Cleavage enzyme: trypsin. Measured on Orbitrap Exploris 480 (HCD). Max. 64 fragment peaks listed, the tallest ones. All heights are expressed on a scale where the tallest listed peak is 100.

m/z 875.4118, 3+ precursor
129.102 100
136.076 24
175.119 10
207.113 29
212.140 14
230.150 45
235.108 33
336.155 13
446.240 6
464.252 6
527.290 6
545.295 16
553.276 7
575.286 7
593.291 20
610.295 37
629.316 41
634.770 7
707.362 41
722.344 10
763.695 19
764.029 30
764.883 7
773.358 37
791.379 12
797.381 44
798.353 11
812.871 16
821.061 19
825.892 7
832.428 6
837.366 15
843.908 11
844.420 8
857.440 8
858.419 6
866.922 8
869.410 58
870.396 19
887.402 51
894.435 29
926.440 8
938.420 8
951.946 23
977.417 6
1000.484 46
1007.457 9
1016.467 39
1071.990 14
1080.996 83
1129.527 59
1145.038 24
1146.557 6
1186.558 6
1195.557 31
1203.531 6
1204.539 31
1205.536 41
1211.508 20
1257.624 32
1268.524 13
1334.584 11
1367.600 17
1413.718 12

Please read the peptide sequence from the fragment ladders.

Precursor m/z 875.4118, charge 3+, neutral mass 2623.214 Da.

Here is the y series, read from the C-terminus and starting from water plus a proton (19.018):
y1 175.119: +156.101 = R
y 553.276: +378.157 = an unassigned stretch
y 610.295: +57.019 = G
y 773.358: +163.063 = Y
y 887.402: +114.044 = N
y 1000.484: +113.082 = L/I
y 1129.527: +129.043 = E
y 1257.624: +128.097 = K
y 1413.718: +156.094 = a gap that could be R, or G + V
Intact peptide (MH+) less the final y ion: 1210.50 = an unassigned stretch

b series (read from the N-terminus; start 1.007, a proton):
b2 235.108: +234.101 = a gap that could be A + Y, or F + S, or H + P
b3 336.155: +101.047 = T
b4 464.252: +128.097 = K
b5 593.291: +129.039 = E
b6 722.344: +129.053 = E
b7 837.366: +115.022 = D
b8 938.420: +101.054 = T
b 1211.508: +273.088 = an unassigned stretch
b 1268.524: +57.016 = G
b 1367.600: +99.076 = V

These steps get as far as [234.101]TKEEDT[273.088]GVKELNYG[378.157]R, leaving the gaps open. L stands for leucine or isoleucine, which have the same mass.

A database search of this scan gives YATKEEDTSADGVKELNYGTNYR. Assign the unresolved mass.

- YA: calculated 234.100, observed 234.101
- SAD: calculated 273.096, observed 273.088
- TNY: calculated 378.154, observed 378.157
Its calculated mass is 2623.204 Da, and the precursor gives 2623.214.

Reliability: 99%
Fragment annotation: 136.076 is Y immonium, 175.119 is y1+, 207.113 is a2+, 212.140 is int. TK-H2O, 230.150 is int. TK, 235.108 is b2+, 336.155 is b3+, 446.240 is b4-H2O+, 464.252 is b4+, 553.276 is y4+, 575.286 is b5-H2O+, 593.291 is b5+, 610.295 is y5+, 629.316 is y10++, 634.770 is b12++, 707.362 is y12++, 722.344 is b6+, 763.695 is y20+++, 764.029 is y20+++ 13C, 764.883 is y13++, 773.358 is y6+, 791.379 is y14-H2O++, 797.381 is y21+++, 812.871 is b15++, 821.061 is y22+++, 837.366 is b7+, 843.908 is y15++, 869.410 is b16++, 887.402 is y7+, 894.435 is y16++, 926.440 is b17++, 938.420 is b8+, 951.946 is y17++, 1000.484 is y8+, 1007.457 is y18-H2O++, 1016.467 is y18++, 1071.990 is y19-H2O++, 1080.996 is y19++, 1129.527 is y9+, 1145.038 is y20++, 1186.558 is y21-H2O++, 1195.557 is y21++, 1211.508 is b11+, 1257.624 is y10+, 1268.524 is b12+, 1367.600 is b13+, 1413.718 is y12+